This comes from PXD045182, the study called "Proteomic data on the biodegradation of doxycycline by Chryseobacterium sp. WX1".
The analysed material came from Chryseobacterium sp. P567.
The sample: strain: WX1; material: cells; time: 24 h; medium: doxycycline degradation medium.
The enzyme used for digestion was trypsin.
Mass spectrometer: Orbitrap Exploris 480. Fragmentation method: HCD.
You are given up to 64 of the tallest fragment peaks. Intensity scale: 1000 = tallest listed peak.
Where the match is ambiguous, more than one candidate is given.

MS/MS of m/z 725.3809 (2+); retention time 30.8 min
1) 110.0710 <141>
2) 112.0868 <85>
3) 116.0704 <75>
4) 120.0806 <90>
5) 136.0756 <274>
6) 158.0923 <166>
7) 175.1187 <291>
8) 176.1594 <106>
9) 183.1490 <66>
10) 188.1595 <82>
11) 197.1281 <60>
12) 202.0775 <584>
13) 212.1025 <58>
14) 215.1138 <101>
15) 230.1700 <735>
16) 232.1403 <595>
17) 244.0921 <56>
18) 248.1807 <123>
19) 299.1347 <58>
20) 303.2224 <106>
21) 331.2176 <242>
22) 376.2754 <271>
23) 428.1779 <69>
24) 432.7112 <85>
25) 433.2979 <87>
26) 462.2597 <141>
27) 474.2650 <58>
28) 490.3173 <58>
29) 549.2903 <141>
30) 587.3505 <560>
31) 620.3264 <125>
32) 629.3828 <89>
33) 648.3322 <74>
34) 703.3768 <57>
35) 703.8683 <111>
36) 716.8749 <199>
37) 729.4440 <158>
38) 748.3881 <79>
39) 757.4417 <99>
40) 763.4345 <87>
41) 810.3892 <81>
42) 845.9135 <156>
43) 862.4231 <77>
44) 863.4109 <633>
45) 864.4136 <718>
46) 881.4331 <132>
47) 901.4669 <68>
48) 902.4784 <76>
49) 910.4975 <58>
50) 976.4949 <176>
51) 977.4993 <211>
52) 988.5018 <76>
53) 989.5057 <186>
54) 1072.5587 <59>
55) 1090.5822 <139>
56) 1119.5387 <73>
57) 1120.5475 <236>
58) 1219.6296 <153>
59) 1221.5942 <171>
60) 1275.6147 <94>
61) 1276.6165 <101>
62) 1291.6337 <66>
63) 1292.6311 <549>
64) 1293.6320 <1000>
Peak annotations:
ion	m/z
y1 +R	175.1187
y2 +G	232.1403
y4 +LE	474.2650
y5 +I	587.3505
y8 +AQD	901.4669
y9 +S	988.5018
y10 +M	1119.5387
b1 +(tmt)-T	331.2176
b2 +M	462.2597
b3 +S	549.2903
b4 +A	620.3264
b5 +Q	748.3881
b6 +D	863.4109
b7 +I	976.4949
y1-NH3	158.0923
y2-NH3	215.1138
b8-NH3	1072.5587
a1	303.2224
precursor-NH3++	716.8749
R-NH3 immonium	112.0868
cleaved tag	230.1700
y8 iso1	902.4784
b7 iso1	977.4993
Sequence: (tmt)-TMSAQDILEGR - near certain
Modifications: a TMT 6/10/11-plex tag on the N-terminus
Elemental formula: C57[13C]4H105N16[15N]O21S
Mass error: -1.6 ppm
Explained intensity: 42%
Precursor neutral mass: 1448.747 Da